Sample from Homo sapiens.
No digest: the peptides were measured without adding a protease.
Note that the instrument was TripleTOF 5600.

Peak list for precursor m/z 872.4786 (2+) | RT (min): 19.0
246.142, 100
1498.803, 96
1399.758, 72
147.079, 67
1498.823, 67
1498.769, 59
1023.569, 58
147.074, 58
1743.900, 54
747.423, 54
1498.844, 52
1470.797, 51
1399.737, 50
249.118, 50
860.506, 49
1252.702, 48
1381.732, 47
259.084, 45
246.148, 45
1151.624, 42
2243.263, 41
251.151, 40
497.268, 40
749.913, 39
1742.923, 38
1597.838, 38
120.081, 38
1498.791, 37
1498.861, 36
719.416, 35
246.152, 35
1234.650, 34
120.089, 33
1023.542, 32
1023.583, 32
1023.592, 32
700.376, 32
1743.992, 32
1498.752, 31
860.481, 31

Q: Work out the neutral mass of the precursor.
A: It comes to 1742.943 Da, via (m/z − 1.00728) × 2.

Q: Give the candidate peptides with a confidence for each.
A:
1. [Gln->pyro-Glu]-QKKEIHLYQTFVVQ, firm, 99%

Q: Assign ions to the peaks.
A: 120.081: imm F; 147.074: y1; 246.142: y2; 251.151: internal IH; 497.268: b4; 700.376: b11++; 719.416: a6; 747.423: b6; 749.913: b12++; 860.506: b7; 1023.569: b8; 1151.624: b9; 1234.650: b10-H2O; 1252.702: b10; 1381.732: b11-H2O; 1399.737: b11; 1470.797: a12; 1498.803: b12; 1597.838: b13

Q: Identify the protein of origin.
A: Cytokine receptor common subunit gamma (IL2RG, P31785), residues 118 to 131.

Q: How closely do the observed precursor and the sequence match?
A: By calculation the m/z is 872.4751, which means an error of +4.1 ppm.

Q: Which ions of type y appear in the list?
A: y1 and y2.

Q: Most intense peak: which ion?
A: The ion at m/z 246.142 is y2, corresponding to the last 2 residues (VQ), charge 1+.